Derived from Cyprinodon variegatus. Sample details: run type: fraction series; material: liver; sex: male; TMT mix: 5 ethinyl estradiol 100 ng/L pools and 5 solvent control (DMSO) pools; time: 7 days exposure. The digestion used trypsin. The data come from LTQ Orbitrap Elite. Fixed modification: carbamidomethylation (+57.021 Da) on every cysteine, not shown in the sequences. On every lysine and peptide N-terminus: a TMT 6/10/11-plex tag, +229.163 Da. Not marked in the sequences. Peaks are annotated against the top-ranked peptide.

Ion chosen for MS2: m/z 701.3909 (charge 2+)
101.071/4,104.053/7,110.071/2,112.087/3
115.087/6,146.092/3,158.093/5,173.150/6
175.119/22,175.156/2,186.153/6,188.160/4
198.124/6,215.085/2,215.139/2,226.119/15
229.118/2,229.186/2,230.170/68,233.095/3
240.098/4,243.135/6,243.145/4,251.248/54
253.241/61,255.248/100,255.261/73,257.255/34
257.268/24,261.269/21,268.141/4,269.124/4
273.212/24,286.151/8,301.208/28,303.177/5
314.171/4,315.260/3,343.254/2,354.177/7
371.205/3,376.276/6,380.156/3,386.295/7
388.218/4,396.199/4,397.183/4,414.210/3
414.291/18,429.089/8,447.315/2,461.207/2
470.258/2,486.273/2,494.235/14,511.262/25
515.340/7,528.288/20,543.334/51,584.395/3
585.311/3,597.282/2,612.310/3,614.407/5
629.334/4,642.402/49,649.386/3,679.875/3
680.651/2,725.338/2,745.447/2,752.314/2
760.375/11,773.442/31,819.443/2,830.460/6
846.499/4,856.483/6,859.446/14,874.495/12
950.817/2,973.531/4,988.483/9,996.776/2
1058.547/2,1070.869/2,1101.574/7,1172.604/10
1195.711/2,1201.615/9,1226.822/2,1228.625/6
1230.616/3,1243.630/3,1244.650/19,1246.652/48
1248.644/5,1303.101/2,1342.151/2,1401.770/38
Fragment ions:
101.071  immonium Q
104.053  immonium M
112.087  immonium R-NH3
158.093  y1-NH3
175.119  y1
230.170  intact tag
273.212  a1
286.151  y2-NH3
301.208  b1
303.177  y2
354.177  internal-PQQ
386.295  a2
414.210  y3-NH3
414.291  b2
461.207  internal-EVMT
511.262  y4-NH3
515.340  a3
528.288  y4
543.334  b3
612.310  y5-NH3
614.407  a4
629.334  y5
642.402  b4
745.447  a5
760.375  y6
773.442  b5
846.499  a6
856.483  b6-H2O
859.446  y7
874.495  b6
988.483  y8
1101.574  y9
1401.770  precursor
Sequence: ALEVMTPQQR
Reliability: firm, 99%
Modifications: only the fixed ones
Chemical formula: C57[13C]4H105N16[15N]O18S
Mass error: +1.7 ppm
Explained intensity: 43%
Bonds covered: 8 of 9
Measured neutral mass: 1400.767 Da